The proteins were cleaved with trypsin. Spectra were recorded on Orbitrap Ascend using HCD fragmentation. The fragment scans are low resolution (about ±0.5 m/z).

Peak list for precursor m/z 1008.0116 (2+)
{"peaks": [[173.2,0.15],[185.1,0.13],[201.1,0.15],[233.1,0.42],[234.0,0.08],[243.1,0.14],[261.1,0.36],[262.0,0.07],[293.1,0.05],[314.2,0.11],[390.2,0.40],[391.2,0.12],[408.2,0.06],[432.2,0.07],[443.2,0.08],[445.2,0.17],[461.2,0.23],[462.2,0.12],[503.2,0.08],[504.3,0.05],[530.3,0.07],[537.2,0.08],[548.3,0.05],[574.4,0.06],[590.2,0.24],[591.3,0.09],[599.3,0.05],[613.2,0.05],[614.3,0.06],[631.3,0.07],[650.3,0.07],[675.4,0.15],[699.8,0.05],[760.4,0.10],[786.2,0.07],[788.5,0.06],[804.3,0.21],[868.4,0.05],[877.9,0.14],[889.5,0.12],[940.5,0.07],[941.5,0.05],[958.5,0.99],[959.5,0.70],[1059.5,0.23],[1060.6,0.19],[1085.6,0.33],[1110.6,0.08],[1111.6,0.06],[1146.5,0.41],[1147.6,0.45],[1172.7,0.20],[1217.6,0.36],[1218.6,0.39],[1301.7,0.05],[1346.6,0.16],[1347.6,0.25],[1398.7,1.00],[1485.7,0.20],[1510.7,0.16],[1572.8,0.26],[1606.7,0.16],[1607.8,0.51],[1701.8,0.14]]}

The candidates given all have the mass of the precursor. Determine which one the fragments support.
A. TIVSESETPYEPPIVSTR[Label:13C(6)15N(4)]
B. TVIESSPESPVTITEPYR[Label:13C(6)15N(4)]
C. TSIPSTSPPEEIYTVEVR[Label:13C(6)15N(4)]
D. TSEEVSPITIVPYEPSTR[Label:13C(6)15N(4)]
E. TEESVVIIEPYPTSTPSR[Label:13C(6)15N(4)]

The answer is B. Per candidate, the matched b and y ions number 7 for A, 18 for B, 6 for C, 4 for D and 1 for E.

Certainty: very high
Fragment annotation:
- a2, 173.2
- y1, 185.1
- b2, 201.1
- b3, 314.2
- b4, 443.2
- y3, 445.2
- b5, 530.3
- y4, 574.4
- b6-H2O, 599.3
- y5, 675.4
- y12²⁺, 699.8
- y6, 788.5
- y7, 889.5
- y9, 1085.6
- y10, 1172.7
- y11, 1301.7
- y12, 1398.7
- y13, 1485.7
- y14, 1572.8
- y15, 1701.8